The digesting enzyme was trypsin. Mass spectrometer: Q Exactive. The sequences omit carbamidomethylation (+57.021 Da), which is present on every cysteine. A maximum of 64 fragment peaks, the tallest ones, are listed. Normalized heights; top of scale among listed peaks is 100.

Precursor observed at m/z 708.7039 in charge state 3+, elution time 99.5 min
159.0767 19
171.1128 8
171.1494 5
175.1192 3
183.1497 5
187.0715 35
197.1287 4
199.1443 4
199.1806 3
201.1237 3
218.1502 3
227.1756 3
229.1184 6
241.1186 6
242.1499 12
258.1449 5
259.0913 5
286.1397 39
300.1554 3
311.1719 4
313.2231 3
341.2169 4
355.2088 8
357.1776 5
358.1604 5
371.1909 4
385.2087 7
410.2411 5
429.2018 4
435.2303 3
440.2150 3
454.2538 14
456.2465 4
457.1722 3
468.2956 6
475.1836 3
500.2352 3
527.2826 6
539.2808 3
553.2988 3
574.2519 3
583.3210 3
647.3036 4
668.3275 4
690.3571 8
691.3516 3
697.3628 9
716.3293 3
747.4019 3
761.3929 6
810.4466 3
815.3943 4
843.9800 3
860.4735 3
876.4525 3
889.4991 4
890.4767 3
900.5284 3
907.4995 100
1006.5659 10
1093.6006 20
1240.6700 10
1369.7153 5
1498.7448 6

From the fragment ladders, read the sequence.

Given a precursor m/z of 708.7039 and a charge of 3+, the neutral mass equals 2123.090 Da.

For the y series, read from the C-terminus and start from water plus a proton (19.018):
y2 218.1502: +199.1324 = a gap that fits A + K (order open)
y3 355.2088: +137.0586 = H
y4 468.2956: +113.0868 = L/I
y5 583.3210: +115.0254 = D
y6 697.3628: +114.0418 = N
y7 810.4466: +113.0838 = L/I
y8 907.4995: +97.0529 = P
y9 1006.5659: +99.0664 = V
y10 1093.6006: +87.0347 = S
y11 1240.6700: +147.0694 = F
y12 1369.7153: +129.0453 = E
y13 1498.7448: +129.0295 = E
How far from the last y ion to MH+? 625.35 = a stretch that the mass alone does not identify

From the N-terminus, the b series, with one proton (1.007) as its origin:
b? 187.0715: +186.0642 = a gap that fits W, or A + D, or E + G (order open)
b? 286.1397: +99.0682 = V
b? 385.2087: +99.0690 = V
b? 456.2465: +71.0378 = A
b? 527.2826: +71.0361 = A

From b 527.2826, y 1498.7448 and the neutral mass: 99.08 = V

From these steps alone: [gap 186.0642]VVAAVEEFSVPLNDLH[gap 199.1324]. L stands for leucine or isoleucine, which have the same mass.

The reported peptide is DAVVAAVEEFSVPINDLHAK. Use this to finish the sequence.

DA weighs 186.064, for the gap of 186.0642.
AK weighs 199.132, for the gap of 199.1324.
Total: 2123.090 Da calculated, 2123.090 Da from the precursor.

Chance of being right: 0.99
Fragment assignments: 218.1502 (y2), 355.2088 (y3), 468.2956 (y4), 583.3210 (y5), 697.3628 (y6), 810.4466 (y7), 907.4995 (y8), 454.2538 (y8^2+), 1006.5659 (y9), 1093.6006 (y10), 1240.6700 (y11), 1369.7153 (y12), 1498.7448 (y13), 187.0715 (b2), 286.1397 (b3), 385.2087 (b4), 456.2465 (b5), 527.2826 (b6), 201.1237 (y2-NH3), 890.4767 (y8-NH3), 159.0767 (a2), 258.1449 (a3), 171.1128 (int. AV), 171.1494 (int. VV-CO), 197.1287 (int. VP), 199.1443 (int. VV), 229.1184 (int. VE), 242.1499 (int. VAA), 259.0913 (int. EE), 300.1554 (int. AVE), 341.2169 (int. AVVA), 358.1604 (int. VEE), 371.1909 (int. AAVE), 429.2018 (int. AVEE), 440.2150 (int. PIND), 553.2988 (int. PINDL), 690.3571 (int. PINDLH)